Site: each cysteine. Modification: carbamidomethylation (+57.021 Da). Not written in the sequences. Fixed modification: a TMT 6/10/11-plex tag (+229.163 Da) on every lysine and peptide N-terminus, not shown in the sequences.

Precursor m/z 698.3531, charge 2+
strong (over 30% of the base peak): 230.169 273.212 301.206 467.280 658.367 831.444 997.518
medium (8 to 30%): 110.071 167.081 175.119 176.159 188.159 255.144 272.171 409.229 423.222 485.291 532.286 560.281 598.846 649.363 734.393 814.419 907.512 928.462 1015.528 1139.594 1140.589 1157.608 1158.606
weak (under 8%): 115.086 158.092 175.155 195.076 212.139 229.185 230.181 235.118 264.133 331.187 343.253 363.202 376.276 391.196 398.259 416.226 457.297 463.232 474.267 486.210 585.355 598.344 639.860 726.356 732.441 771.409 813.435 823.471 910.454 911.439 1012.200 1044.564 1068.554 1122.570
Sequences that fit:
1. APS(ph)PPVEHPR [firm, 99%]
Molecular formula: C56[13C]4H96N16[15N]O19P; Bonds covered: 7 of 9; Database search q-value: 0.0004; Protein match: Proline and serine-rich protein 2 (PROSER2, Q86WR7); Observed mass: 1394.692 Da
Peak assignments: immonium H (110.071) | y1-NH3 (158.092) | y1 (175.119) | cleaved tag (230.169) | int HP (235.118) | y2-NH3 (255.144) | y2 (272.171) | a1 (273.212) | b1 (301.206) | b2 (398.259) | y3 (409.229) | y7(2+) (416.226) | int PPVE (423.222) | int PVEH (463.232) | b3-H3PO4 (467.280) | int PPVEH (560.281) | precursor-H3PO4(2+) (649.363) | y6 (734.393) | y7-H2O (813.435) | y7-NH3 (814.419) | y7 (831.444) | y9-H3PO4 (997.518)

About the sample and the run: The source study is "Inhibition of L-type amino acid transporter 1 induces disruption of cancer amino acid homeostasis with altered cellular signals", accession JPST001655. Sample: Homo sapiens. Recorded for this sample: material: biliary tract cancer cells; strain: KKU-055; time: 30 min; extract: Fe(III)-IMAC phosphopeptide enrichment. Proteins were proteolysed with trypsin. MS/MS acquired on Q Exactive.